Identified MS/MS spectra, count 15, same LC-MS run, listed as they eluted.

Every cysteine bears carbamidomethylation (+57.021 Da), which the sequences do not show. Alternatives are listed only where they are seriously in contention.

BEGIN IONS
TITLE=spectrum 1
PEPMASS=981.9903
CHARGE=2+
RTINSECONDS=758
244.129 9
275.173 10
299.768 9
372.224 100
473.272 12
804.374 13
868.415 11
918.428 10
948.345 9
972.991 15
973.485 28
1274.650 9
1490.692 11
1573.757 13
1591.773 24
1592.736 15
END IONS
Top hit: KVDSTSADNKSTNAATPGAK
Reliability: probable, 90%
Ions assigned: 275.173 is y3, 372.224 is y4, 473.272 is y5, 1274.650 is y13, 868.415 is y18^2, 804.374 is b8, 918.428 is b9, 1490.692 is b15, 1591.773 is b16, 1573.757 is b16-H2O, 972.991 is prec-H2O^2, 973.485 is prec-NH3^2, 244.129 is int. AAT

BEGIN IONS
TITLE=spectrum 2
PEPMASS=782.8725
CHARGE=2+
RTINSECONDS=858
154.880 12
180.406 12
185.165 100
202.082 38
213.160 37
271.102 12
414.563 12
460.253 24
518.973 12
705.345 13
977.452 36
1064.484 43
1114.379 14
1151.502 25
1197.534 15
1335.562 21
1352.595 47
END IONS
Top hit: IVSNSSGTNNMNAQK
Reliability: probable, 90%
Ions assigned: 460.253 is y4, 705.345 is y6, 977.452 is y9, 1064.484 is y10, 1352.595 is y13, 213.160 is b2, 1335.562 is y13-NH3, 185.165 is a2, 202.082 is int. SN

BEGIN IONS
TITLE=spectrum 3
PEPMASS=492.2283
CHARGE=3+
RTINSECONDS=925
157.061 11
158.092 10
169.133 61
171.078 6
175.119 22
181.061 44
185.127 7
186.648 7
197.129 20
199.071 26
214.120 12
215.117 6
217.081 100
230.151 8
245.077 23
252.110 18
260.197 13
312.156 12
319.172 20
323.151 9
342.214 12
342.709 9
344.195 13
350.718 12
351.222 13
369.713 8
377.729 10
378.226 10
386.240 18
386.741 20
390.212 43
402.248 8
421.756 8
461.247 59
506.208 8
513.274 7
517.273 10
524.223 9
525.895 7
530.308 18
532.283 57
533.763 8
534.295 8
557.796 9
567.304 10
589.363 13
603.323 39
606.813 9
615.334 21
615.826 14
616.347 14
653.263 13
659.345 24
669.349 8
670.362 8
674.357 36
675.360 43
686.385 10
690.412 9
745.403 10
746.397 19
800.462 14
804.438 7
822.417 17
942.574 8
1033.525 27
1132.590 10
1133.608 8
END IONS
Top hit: NHANSEYEQNIR
Reliability: probable, 90%
Ions assigned: 175.119 is y1, 402.248 is y3, 530.308 is y4, 659.345 is y5, 822.417 is y6, 252.110 is b2, 323.151 is b3, 524.223 is b5, 653.263 is b6, 158.092 is y1-NH3, 513.274 is y4-NH3, 506.208 is b5-H2O

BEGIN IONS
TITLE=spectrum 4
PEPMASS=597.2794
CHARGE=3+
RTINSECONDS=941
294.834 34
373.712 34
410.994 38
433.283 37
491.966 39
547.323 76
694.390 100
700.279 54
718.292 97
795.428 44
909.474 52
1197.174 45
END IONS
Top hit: KEEDESYNTFNGTKK
Reliability: probable, 90%
Ions assigned: 433.283 is y4, 547.323 is y5, 694.390 is y6, 795.428 is y7, 909.474 is y8, 718.292 is b6, 700.279 is b6-H2O

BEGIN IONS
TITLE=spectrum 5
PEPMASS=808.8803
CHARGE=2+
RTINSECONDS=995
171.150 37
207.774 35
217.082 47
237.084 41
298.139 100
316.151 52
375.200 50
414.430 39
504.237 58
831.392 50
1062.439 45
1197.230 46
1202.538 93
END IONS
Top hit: ESVVNEQNNVENNK
Reliability: probable, 90%
Ions assigned: 375.200 is y3, 504.237 is y4, 831.392 is y7, 1202.538 is y10, 217.082 is b2, 316.151 is b3, 298.139 is b3-H2O

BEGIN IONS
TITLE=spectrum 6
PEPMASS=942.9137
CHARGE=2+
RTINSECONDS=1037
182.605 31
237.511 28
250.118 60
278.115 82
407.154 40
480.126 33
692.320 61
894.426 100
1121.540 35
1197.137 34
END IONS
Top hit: NYEQNDNITTTNTNDK
Reliability: probable, 90%
Ions assigned: 692.320 is y6, 894.426 is y8, 1121.540 is y10, 278.115 is b2, 407.154 is b3, 250.118 is a2

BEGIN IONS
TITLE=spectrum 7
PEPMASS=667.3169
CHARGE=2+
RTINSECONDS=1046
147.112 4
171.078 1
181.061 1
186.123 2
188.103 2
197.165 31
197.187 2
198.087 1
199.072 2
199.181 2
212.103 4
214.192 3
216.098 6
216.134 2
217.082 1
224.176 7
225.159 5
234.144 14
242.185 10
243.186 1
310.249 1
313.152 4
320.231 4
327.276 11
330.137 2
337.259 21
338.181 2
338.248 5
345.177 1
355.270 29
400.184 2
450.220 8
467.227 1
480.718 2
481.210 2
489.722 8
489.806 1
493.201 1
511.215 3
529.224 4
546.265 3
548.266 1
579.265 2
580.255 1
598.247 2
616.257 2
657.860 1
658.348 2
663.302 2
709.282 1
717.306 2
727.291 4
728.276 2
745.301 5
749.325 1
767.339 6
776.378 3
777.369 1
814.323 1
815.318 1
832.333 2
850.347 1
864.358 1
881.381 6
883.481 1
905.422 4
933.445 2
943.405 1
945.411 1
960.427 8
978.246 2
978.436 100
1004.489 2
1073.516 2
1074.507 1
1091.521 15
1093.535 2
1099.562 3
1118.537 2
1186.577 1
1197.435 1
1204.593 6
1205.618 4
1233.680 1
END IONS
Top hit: NTNVEIDNSAEK
Reliability: probable, 90%
Ions assigned: 147.112 is y1, 548.266 is y5, 663.302 is y6, 776.378 is y7, 905.422 is y8, 1004.489 is y9, 1118.537 is y10, 216.098 is b2, 330.137 is b3, 198.087 is b2-H2O, 199.072 is b2-NH3, 188.103 is a2

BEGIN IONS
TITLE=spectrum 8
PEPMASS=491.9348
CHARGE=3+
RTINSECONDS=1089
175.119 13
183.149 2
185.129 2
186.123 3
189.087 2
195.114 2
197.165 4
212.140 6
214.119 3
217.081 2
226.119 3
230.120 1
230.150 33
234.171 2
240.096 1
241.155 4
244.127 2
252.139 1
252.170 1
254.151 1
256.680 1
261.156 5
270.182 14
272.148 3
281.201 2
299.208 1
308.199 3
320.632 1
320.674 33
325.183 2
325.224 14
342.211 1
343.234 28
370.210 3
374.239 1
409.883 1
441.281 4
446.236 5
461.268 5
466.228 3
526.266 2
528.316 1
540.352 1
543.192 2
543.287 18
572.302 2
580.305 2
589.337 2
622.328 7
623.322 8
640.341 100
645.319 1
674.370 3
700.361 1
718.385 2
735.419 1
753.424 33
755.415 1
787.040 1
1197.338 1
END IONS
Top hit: VKNVVSEEQSINK
Reliability: probable, 90%
Ions assigned: 261.156 is y2, 374.239 is y3, 461.268 is y4, 589.337 is y5, 718.385 is y6, 342.211 is b3, 441.281 is b4, 540.352 is b5, 244.127 is y2-NH3, 572.302 is y5-NH3, 700.361 is y6-H2O, 325.183 is b3-NH3, 212.140 is b4-H2O^2, 370.210 is b7-NH3^2
Probable second peptide in the scan: TKLPPGVDR (2+), giving 175.119 is y1, 230.150 is b2, 343.234 is b3, 446.236 is y4, 543.287 is y5, 640.341 is y6, 753.424 is y7

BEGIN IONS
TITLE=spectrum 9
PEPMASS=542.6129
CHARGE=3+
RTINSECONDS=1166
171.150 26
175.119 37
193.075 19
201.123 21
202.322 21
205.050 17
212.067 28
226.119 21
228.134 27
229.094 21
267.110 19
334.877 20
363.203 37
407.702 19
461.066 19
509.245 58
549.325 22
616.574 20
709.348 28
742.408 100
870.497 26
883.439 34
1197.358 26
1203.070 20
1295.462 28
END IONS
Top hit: NNGQDINKPEVIER
Reliability: probable, 90%
Ions assigned: 175.119 is y1, 742.408 is y6, 870.497 is y7, 549.325 is y9^2, 229.094 is b2, 212.067 is b2-NH3

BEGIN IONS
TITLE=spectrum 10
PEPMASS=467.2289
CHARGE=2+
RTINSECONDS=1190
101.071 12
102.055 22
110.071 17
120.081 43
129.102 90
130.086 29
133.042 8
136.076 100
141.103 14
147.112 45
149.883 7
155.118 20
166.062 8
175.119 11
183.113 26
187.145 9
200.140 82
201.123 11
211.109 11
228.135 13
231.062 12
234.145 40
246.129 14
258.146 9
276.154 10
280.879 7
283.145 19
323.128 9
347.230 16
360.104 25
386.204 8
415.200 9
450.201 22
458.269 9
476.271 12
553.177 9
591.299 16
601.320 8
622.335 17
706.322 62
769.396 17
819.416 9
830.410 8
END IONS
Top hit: NLDDEISK
Reliability: secure, 99%
Ions assigned: 147.112 is y1, 234.145 is y2, 347.230 is y3, 476.271 is y4, 591.299 is y5, 706.322 is y6, 819.416 is y7, 228.135 is b2, 129.102 is y1-H2O, 130.086 is y1-NH3, 458.269 is y4-H2O, 211.109 is b2-NH3, 200.140 is a2, 360.104 is int. DDE, 102.055 is Imm-E

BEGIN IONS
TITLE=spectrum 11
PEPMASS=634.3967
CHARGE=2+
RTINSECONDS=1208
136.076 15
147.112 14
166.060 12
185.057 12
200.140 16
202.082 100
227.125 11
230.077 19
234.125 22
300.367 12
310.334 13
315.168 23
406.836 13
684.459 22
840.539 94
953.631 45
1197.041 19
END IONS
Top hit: SNIIGVGVRPKK
Reliability: probable, 90%
Ions assigned: 147.112 is y1, 684.459 is y6, 840.539 is y8, 953.631 is y9, 202.082 is b2, 315.168 is b3, 185.057 is b2-NH3

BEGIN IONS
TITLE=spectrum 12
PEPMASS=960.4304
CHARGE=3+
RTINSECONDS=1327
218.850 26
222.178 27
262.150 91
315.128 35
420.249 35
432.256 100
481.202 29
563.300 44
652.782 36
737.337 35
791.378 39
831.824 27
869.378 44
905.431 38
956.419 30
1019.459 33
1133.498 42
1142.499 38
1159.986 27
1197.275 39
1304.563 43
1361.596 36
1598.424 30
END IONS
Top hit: SSINKGDITMNNNENNNNNNNMGISR
Reliability: probable, 90%
Ions assigned: 262.150 is y2, 432.256 is y4, 563.300 is y5, 791.378 is y7, 905.431 is y8, 1019.459 is y9, 1133.498 is y10, 1361.596 is y12

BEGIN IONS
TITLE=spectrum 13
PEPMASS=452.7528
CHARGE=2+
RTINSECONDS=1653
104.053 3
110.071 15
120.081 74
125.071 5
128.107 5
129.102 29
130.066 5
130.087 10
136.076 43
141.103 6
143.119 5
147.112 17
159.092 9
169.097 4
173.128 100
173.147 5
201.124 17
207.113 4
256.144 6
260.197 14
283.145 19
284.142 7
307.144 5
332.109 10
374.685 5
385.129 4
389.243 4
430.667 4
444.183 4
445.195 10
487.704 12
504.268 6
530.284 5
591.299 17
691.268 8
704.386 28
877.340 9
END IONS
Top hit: SIISDELK
Reliability: secure, 99%
Ions assigned: 147.112 is y1, 260.197 is y2, 389.243 is y3, 504.268 is y4, 591.299 is y5, 704.386 is y6, 201.124 is b2, 129.102 is y1-H2O, 130.087 is y1-NH3, 173.128 is a2, 332.109 is int. SDE, 445.195 is int. ISDE

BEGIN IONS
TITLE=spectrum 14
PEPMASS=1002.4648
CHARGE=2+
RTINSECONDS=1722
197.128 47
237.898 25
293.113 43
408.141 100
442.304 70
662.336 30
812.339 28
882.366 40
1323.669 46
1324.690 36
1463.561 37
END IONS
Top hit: YEDICPTSHNMDVPVVK
Reliability: probable, 90%
Ions assigned: 442.304 is y4, 1323.669 is y12, 662.336 is y12^2, 293.113 is b2, 408.141 is b3, 1463.561 is b12, 197.128 is int. VP

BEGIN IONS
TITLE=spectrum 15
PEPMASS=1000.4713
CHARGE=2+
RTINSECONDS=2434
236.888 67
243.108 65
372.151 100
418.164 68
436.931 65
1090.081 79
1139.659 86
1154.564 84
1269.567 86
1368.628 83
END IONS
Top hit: (ac)-SNQFLVDTIYNHGYMR
Reliability: probable, 90%
Ions assigned: 1154.564 is y9, 1269.567 is y10, 1368.628 is y11, 372.151 is b3, 243.108 is int. NQ

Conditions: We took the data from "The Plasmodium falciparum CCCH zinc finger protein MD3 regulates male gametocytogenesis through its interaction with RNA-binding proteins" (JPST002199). Experimental condition: organism: Plasmodium falciparum. Enzymatic digestion was performed using trypsin. These are HCD spectra.